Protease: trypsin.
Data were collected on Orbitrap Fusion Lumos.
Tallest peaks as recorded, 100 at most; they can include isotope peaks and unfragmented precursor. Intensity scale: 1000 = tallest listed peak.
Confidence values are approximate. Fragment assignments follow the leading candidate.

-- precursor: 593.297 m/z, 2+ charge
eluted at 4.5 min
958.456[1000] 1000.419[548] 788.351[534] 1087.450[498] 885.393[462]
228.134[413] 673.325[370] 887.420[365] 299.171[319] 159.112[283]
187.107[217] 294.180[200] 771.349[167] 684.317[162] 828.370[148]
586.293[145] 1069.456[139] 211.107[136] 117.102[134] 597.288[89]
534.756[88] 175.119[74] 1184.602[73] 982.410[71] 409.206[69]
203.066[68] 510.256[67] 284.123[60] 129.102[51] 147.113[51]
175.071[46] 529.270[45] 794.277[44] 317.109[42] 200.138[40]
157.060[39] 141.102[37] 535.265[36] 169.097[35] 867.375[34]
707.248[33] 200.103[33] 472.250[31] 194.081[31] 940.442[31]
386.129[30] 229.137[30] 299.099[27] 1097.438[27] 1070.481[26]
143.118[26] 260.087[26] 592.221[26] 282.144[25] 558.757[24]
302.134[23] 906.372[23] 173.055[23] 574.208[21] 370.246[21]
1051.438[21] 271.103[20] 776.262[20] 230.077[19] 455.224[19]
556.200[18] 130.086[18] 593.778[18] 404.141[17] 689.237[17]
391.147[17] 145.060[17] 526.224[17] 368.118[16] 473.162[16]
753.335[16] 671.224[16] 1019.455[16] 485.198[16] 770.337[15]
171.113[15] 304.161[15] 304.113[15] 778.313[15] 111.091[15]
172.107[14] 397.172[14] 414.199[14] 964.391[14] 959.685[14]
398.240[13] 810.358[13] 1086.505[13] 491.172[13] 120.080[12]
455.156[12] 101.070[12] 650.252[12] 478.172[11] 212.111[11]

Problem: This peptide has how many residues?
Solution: 12 amino acid residues.

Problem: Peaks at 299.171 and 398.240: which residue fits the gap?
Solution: The difference is 99.069, which corresponds to valine (V), residue mass 99.068.

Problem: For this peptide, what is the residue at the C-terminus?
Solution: Arginine (R).

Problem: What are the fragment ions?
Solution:
mz,ion
101.070,imm(Q)
141.102,internal PA-CO
143.118,internal AV-CO
145.060,internal SG
169.097,internal PA
171.113,internal AV
172.107,internal QA-CO
175.071,internal DS-CO
175.119,y1
200.103,internal QA
200.138,a2
203.066,internal DS
211.107,b2-NH3
212.111,b2-NH3 iso1
228.134,b2
229.137,b2 iso1
260.087,internal DSG
282.144,b3-NH3
284.123,internal VDS-H2O
299.171,b3
302.134,internal VDS
304.161,y2
317.109,internal DSGG
370.246,a4
398.240,b4
414.199,internal QAVD
455.224,y4-NH3
472.250,y4
529.270,y5
534.756,y11-H2O++
586.293,y6
673.325,y7
770.337,y8-H2O
788.351,y8
887.420,y9
940.442,y10-H2O
958.456,y10

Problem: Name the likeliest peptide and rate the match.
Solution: VQAVDSGGPAER, probability 99%

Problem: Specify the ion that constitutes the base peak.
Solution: You are looking at y10 at m/z 958.456, which corresponds to the last 10 residues (AVDSGGPAER), charge 1+.

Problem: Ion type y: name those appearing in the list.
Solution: y1, y2, y4, y5, y6, y7, y8, y9 and y10.

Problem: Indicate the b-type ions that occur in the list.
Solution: b2, b3 and b4.

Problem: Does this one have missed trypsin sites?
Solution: No.